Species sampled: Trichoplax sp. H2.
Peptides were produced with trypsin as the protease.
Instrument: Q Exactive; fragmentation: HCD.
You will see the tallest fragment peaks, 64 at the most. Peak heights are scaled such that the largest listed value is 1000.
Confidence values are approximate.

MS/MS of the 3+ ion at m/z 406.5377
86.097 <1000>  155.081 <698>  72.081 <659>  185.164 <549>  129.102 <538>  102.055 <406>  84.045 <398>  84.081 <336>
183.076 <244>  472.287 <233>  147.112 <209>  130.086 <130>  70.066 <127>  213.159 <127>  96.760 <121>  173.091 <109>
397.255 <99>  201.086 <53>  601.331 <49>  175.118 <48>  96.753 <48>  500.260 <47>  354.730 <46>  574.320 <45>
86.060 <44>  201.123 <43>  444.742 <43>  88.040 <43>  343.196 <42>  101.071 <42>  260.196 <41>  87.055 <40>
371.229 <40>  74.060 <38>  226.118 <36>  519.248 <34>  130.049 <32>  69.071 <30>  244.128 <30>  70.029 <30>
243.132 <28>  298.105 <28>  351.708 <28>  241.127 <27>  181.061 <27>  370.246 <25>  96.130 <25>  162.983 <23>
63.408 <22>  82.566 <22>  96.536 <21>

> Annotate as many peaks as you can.
147.11 is y1, 74.06 is y1^2+, 260.20 is y2, 574.32 is y5, 351.71 is y6^2+, 444.74 is y8^2+, 201.09 is b2, 129.10 is y1-H2O, 130.09 is y1-NH3, 370.25 is y3-H2O, 371.23 is y3-NH3, 343.20 is y6-NH3^2+, 500.26 is y9-H2O^2+, 183.08 is b2-H2O, 102.06 is a1, 173.09 is a2, 84.05 is immonium E-H2O, 84.08 is immonium K-NH3, 86.10 is immonium L/I, 88.04 is immonium D, 101.07 is immonium Q

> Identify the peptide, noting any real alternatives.
1. EAEADKADQLK | confident

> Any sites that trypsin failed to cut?
1 in total, after K6.